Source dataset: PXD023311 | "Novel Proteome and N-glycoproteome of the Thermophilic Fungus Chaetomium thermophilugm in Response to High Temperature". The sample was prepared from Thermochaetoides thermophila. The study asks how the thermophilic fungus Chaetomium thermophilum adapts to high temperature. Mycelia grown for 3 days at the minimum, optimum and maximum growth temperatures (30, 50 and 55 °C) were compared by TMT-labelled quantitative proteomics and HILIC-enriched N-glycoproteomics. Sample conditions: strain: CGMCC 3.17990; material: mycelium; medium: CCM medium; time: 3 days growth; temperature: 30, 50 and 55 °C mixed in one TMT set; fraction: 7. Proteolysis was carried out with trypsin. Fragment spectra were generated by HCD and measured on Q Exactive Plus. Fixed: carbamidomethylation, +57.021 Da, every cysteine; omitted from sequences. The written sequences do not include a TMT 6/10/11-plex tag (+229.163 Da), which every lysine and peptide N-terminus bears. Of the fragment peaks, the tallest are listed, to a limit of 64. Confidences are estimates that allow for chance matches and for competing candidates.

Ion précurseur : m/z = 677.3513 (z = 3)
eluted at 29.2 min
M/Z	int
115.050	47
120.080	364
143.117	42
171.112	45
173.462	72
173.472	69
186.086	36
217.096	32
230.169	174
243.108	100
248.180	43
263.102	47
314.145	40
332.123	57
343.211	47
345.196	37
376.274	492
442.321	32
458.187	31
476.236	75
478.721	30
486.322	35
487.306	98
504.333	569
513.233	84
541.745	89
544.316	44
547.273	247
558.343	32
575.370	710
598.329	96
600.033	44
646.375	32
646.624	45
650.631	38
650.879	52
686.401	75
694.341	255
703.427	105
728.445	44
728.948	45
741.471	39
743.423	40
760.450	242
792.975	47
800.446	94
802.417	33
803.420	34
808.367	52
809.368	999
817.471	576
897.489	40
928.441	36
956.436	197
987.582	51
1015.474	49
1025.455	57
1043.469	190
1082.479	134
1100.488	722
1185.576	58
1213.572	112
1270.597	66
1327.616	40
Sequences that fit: {"DMAFDFSGLGGQAQK": "very high"}
Calculated mass: 2029.0345 Da
Precursor error: -1.2 ppm
Backbone bonds with an ion: 14 of 14
Protein match: N(6)-L-threonylcarbamoyladenine synthase (CTHT_0059790, G0SEV0)
Location: 300-314
Observed mass: 2029.032 Da
Peak labels:
- int(GG), 115.050
- Imm-F, 120.080
- int(GL-CO), 143.117
- int(GL), 171.112
- int(GQ), 186.086
- tag ion, 230.169
- int(GGQ), 243.108
- int(FD), 263.102
- int(GGQA), 314.145
- b1, 345.196
- y1, 376.274
- b2, 476.236
- y2-H2O, 486.322
- y2-NH3, 487.306
- y2, 504.333
- b3, 547.273
- y3-NH3, 558.343
- y3, 575.370
- y4-NH3, 686.401
- b4, 694.341
- y4, 703.427
- y5-NH3, 743.423
- y5, 760.450
- y6-NH3, 800.446
- b5, 809.368
- y6, 817.471
- a6, 928.441
- b6, 956.436
- y8, 987.582
- a7, 1015.474
- b7-H2O, 1025.455
- b7, 1043.469
- b8-H2O, 1082.479
- b8, 1100.488
- a9, 1185.576
- b9, 1213.572
- b10, 1270.597
- b11, 1327.616